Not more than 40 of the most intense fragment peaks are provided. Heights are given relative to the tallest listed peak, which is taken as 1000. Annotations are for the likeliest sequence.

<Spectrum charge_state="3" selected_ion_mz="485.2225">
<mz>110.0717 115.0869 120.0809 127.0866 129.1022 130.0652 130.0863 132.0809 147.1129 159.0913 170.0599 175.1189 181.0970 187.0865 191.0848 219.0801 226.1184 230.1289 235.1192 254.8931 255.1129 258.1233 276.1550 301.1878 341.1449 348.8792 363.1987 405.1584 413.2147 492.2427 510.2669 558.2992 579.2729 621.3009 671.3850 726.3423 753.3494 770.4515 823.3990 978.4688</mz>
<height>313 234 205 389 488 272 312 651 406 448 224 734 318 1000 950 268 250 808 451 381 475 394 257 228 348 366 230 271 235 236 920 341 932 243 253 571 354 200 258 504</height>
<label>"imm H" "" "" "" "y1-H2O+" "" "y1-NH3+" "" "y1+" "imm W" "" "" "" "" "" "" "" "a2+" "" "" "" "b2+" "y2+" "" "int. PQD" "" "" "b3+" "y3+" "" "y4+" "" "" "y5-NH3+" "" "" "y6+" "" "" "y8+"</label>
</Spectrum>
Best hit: AWM(ox)APQDQPHEK
Est. probability: 0.99
Alternative assignments: nothing close
Theoretical neutral mass: 1452.6456 Da; Mass error: +0.0 ppm; Matched intensity: 38%; Bond coverage: 8 of 11; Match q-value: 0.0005; Measured neutral mass: 1452.646 Da

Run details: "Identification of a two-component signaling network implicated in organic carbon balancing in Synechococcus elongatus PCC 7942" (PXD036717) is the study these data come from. Organism: Synechococcus elongatus PCC 7942 = FACHB-805. Sample details: strain: PCC 7942; material: cells; genotype: sucrose export strain (CscB-SPS); extract: streptavidin-enriched biotinylated proteins; comparison: RpaA-APEX2 bait versus parent strain without fusion. The proteins underwent trypsin digestion. Instrument used: Q Exactive. Multiply charged fragments may be listed at their singly charged m/z, since the data were charge-deconvoluted.